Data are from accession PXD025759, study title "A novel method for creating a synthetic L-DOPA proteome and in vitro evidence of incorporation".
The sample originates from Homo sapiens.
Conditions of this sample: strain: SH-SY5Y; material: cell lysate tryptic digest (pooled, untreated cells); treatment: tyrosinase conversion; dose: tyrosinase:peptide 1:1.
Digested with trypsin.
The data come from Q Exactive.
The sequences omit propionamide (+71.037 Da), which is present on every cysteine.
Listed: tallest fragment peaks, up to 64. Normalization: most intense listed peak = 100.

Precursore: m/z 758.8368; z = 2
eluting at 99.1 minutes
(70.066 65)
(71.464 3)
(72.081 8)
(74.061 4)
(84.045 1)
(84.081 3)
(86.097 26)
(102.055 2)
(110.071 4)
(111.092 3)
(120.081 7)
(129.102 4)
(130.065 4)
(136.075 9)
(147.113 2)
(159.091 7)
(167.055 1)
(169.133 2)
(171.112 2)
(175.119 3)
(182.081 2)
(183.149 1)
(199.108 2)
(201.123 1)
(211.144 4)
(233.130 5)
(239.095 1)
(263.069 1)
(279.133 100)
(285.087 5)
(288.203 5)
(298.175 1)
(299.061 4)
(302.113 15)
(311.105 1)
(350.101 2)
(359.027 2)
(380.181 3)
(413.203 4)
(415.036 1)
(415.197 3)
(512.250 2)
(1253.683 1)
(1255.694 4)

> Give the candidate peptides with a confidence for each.
1. WDLPLSDM(ox)YTPY (0.99)

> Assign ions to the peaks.
182.08 (y1); 279.13 (y2); 380.18 (y3); 302.11 (b2); 415.20 (b3); 512.25 (b4); 171.11 (TP-CO internal); 183.15 (LP-CO internal); 199.11 (TP internal); 201.12 (LS internal); 211.14 (LP internal); 263.07 (DM(ox) internal); 298.18 (PLS internal); 311.11 (M(ox)Y internal); 350.10 (SDM(ox) internal); 413.20 (PLSD internal); 70.07 (P immonium); 74.06 (T immonium); 86.10 (L/I immonium); 136.08 (Y immonium); 159.09 (W immonium)